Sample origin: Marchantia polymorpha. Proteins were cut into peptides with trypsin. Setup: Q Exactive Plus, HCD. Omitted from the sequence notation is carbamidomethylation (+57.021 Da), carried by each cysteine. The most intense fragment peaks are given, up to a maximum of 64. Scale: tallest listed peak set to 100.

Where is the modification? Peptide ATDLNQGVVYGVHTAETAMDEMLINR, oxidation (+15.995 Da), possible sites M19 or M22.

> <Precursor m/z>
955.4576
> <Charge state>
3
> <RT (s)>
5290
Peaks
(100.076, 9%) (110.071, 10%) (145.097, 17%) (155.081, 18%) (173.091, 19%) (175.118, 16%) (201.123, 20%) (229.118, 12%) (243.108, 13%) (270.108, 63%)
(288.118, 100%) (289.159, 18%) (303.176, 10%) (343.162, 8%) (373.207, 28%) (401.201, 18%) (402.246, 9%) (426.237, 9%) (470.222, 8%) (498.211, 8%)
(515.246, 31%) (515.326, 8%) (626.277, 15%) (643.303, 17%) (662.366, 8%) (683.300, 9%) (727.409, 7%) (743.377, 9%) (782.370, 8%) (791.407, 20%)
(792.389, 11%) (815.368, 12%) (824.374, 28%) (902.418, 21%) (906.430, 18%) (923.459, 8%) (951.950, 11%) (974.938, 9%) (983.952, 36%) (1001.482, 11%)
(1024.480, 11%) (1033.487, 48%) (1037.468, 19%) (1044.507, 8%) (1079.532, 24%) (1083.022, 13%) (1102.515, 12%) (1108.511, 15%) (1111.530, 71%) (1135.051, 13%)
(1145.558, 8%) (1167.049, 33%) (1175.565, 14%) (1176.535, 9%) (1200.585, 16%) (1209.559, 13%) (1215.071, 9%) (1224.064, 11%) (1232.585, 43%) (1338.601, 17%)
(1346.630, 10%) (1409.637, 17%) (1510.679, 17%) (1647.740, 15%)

M22 carries the modification: ATDLNQGVVYGVHTAETAMDEM[+15.9949]LINR. Localization to M22 is in line with y5 at 662.366, y6 at 791.407 and y7 at 906.430; localization to M19 is not.

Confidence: confident, 99%
Fragment matches: immonium H (110.07); a2 (145.10); b2-H2O (155.08); b2 (173.09); y1 (175.12); int(DL-CO) (201.12); int(DL) (229.12); int(NQ) (243.11); b3-H2O (270.11); b3 (288.12); y2 (289.16); int(DLN) (343.16); a4 (373.21); b4 (401.20); y3 (402.25); b5 (515.25); y4 (515.33); b6-NH3 (626.28); b6 (643.30); y5 (662.37); b7-NH3 (683.30); y6-CH4SO (727.41); b8-NH3 (782.37); y6 (791.41); y14-H2O++ (815.37); y14++ (824.37); y16++ (902.42); y7 (906.43); y17-CH4SO++ (951.95); y17-H2O++ (974.94); y17++ (983.95); y18-CH4SO++ (1001.48); y18-H2O++ (1024.48); y18++ (1033.49); y8 (1037.47); b10-NH3 (1044.51); y20-CH4SO++ (1079.53); y19++ (1083.02); y20-H2O++ (1102.52); y9 (1108.51); y20++ (1111.53); y10-CH4SO (1145.56); y21-NH3++ (1167.05); y21++ (1175.57); b12-NH3 (1200.59); y10 (1209.56); y22-NH3++ (1224.06); y22++ (1232.59); y11 (1338.60); y24++ (1346.63); y12 (1409.64); y13 (1510.68); y14 (1647.74)